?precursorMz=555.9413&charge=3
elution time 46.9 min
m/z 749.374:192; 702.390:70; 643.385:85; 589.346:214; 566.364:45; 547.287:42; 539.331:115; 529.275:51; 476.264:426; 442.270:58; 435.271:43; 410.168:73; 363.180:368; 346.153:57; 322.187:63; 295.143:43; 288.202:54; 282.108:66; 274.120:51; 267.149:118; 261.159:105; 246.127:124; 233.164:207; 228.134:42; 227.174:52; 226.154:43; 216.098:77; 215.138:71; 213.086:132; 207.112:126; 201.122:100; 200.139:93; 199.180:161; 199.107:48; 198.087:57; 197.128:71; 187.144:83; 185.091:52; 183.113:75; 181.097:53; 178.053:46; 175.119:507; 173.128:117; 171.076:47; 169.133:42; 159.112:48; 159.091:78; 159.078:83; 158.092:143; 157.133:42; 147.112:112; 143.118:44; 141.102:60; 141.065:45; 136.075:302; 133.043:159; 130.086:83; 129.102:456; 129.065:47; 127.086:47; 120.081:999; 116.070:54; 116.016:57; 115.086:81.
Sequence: IFANTPDSAC[Carbamidomethyl]LLGMR
Posterior probability: 0.99
Chemical formula: C71H116N20O22S2
Cleavages seen: 7 of 14
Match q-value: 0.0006
Precursor neutral mass: 1664.802 Da
Order taken from the database: I1-F2, A3-T5, P6-A9, G13-M14
Interpreted peaks: {"120.081": "imm(F)", "133.043": "imm(C(cam))", "141.065": "int(SA-H2O)", "158.092": "y1-NH3", "159.078": "int(SA)", "175.119": "y1", "181.097": "int(TP-H2O)", "185.091": "int(PD-CO)", "198.087": "int(NT-H2O)", "199.107": "int(TP)", "199.180": "int(LL-CO)", "213.086": "int(PD)", "216.098": "int(NT)", "227.174": "int(LL)", "233.164": "a2", "246.127": "int(C[Carbamidomethyl]L-CO)", "261.159": "b2", "274.120": "int(C[Carbamidomethyl]L)", "346.153": "y3-NH3", "363.180": "y3", "476.264": "y4", "529.275": "b5-H2O", "547.287": "b5", "589.346": "y5", "749.374": "y6"}

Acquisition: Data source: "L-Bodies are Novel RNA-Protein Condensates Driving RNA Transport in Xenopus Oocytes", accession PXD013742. This one is from Xenopus laevis. The study isolates L-bodies, RNA-protein condensates involved in RNA localization in Xenopus oocytes, and characterizes their proteome. Cross-linked stage II oocyte lysate was separated by size-exclusion chromatography, and void-volume fraction pools were immunoprecipitated with antibodies against an hnRNP protein or Staufen, or with control IgG, for LC-MS/MS. Experimental condition: material: oocyte lysate, cross-linked, size-exclusion void-volume fractions; time: stage II oocyte. The protein sample was treated with trypsin for digestion. Mass spectrometer used: Q Exactive.